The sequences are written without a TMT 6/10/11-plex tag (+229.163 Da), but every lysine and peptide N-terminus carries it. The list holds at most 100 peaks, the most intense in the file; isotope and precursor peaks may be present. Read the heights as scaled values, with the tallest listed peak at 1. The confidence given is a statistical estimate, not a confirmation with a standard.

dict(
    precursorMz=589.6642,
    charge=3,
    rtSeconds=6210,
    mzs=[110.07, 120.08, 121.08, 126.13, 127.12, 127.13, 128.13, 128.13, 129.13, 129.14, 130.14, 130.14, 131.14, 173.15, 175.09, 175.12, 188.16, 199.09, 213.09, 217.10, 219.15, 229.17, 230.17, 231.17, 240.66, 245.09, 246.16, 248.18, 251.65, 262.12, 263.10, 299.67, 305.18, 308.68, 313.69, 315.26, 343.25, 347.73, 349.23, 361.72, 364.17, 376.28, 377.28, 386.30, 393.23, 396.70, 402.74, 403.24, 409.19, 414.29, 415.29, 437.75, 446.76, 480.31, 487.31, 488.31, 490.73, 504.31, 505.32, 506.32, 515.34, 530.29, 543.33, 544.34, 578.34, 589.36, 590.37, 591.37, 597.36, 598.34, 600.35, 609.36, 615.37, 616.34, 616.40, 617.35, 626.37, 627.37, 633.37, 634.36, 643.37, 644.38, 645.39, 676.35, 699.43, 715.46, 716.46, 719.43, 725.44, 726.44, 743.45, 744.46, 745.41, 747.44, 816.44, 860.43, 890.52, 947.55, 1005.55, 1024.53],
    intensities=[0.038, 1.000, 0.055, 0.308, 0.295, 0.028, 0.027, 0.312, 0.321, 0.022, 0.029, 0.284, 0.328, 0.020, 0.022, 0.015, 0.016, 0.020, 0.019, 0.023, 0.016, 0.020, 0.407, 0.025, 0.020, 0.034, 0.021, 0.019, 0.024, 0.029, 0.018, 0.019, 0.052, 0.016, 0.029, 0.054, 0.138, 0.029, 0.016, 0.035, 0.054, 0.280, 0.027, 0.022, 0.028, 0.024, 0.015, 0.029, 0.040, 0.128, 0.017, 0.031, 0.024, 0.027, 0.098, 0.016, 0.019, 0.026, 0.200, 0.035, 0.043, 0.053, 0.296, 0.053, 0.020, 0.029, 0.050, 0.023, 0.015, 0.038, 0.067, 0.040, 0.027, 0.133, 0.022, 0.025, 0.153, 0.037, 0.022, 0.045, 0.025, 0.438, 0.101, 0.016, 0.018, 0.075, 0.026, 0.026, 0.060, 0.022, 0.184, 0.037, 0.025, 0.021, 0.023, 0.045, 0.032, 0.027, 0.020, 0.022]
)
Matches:
1. LAETVFNFQ(-nh3)EK (prob. 0.65)
2. LAETVFN(-nh3)FQEK (prob. 0.05)
Observed mass: 1765.971 Da
Fragment ions for the leading candidate:
mz,ion
376.28,y1+
505.32,y2+
308.68,y3++
1024.53,y6+
343.25,b1+
414.29,b2+
543.33,b3+
644.38,b4+
743.45,b5+
890.52,b6+
487.31,y2-H2O+
598.34,y3-H2O+
299.67,y3-H2O++
745.41,y4-H2O+
860.43,y5-NH3+
626.37,b4-H2O+
725.44,b5-H2O+
315.26,a1+
386.30,a2+
515.34,a3+
715.46,a5+
262.12,internal-FN
409.19,internal-FNF
120.08,immonium F
230.17,cleaved tag
126.13,reporter ion
127.12,reporter ion
127.13,reporter ion
128.13,reporter ion
128.13,reporter ion
129.13,reporter ion
129.14,reporter ion
130.14,reporter ion
130.14,reporter ion
131.14,reporter ion
121.08,immonium F 13C
231.17,cleaved tag 13C
377.28,y1+ 13C
415.29,b2+ 13C
488.31,y2-H2O+ 13C
506.32,y2+ 13C
544.34,b3+ 13C
627.37,b4-H2O+ 13C
645.39,b4+ 13C
716.46,a5+ 13C
726.44,b5-H2O+ 13C
744.46,b5+ 13C

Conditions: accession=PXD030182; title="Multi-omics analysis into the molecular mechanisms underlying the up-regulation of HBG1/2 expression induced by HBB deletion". The sample material stems from Homo sapiens. FASP trypsin digestion, 6-plex TMT labelling, HPLC peptide fractionation, TiO2 phosphopeptide enrichment; nano-LC (EASY-nLC 1000) C18 gradient with formic acid/acetonitrile, Orbitrap Exploris 480, DDA top-15 HCD. Experimental condition: strain: HUDEP2; material: cells; mixed conditions: wild type and HBB knockout. Proteolysis was carried out with trypsin. For these spectra the fragmentation method was HCD.